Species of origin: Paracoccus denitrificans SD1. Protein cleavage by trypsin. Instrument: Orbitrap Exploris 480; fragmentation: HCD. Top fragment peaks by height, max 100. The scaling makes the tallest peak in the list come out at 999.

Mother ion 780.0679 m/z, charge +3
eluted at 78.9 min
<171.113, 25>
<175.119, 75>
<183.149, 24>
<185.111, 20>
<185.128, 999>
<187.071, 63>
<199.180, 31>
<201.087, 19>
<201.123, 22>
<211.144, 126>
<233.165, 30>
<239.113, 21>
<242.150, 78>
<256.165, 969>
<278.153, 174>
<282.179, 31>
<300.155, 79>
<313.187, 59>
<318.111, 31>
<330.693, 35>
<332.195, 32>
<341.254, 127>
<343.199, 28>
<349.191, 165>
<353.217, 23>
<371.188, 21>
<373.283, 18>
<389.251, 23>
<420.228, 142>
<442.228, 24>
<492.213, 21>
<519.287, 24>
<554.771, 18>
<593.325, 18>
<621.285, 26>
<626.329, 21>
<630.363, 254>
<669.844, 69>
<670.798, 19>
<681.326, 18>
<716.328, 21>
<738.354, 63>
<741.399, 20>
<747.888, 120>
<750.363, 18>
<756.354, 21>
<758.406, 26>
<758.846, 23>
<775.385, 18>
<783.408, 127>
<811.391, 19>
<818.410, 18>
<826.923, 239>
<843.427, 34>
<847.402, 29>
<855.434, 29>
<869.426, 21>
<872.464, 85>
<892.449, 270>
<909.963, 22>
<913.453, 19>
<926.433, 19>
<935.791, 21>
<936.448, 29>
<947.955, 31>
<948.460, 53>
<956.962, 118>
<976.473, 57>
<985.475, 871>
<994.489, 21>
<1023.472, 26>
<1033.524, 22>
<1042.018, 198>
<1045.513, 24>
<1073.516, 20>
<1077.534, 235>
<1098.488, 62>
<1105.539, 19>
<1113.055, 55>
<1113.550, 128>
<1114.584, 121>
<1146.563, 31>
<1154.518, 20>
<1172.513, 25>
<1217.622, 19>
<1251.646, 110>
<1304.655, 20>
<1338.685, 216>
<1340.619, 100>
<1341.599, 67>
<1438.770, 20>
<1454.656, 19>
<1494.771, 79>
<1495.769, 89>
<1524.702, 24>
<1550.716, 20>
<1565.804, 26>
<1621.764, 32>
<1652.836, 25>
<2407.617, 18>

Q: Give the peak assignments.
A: 171.113 is int. LG | 183.149 is int. PL-CO | 185.128 is b2 | 187.071 is int. GE | 211.144 is int. PL | 242.150 is int. ALG | 256.165 is b3 | 278.153 is y2 | 282.179 is int. PLA | 300.155 is int. LGE | 313.187 is int. AALG | 318.111 is int. GEM | 349.191 is y3 | 353.217 is int. PLAA | 420.228 is y4 | 626.329 is y11 2+ | 630.363 is y6 | 669.844 is y12 2+ | 741.399 is y7-NH3 | 747.888 is y14 2+ | 783.408 is y15 2+ | 818.410 is y16-NH3 2+ | 826.923 is y16 2+ | 855.434 is y8-NH3 | 872.464 is y8 | 892.449 is y17 2+ | 947.955 is y18-H2O 2+ | 948.460 is y18-NH3 2+ | 956.962 is y18 2+ | 976.473 is y19-H2O 2+ | 985.475 is y19 2+ | 1042.018 is y20 2+ | 1077.534 is y21 2+ | 1113.055 is y22 2+ | 1113.550 is y22 2+ 13C | 1114.584 is y10 | 1251.646 is y11 | 1338.685 is y12 | 1494.771 is y14 | 1495.769 is y14 13C | 1565.804 is y15 | 1652.836 is y16

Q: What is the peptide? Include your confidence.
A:
* LAALGEMSAGVSHELNQPLAAMK (0.99)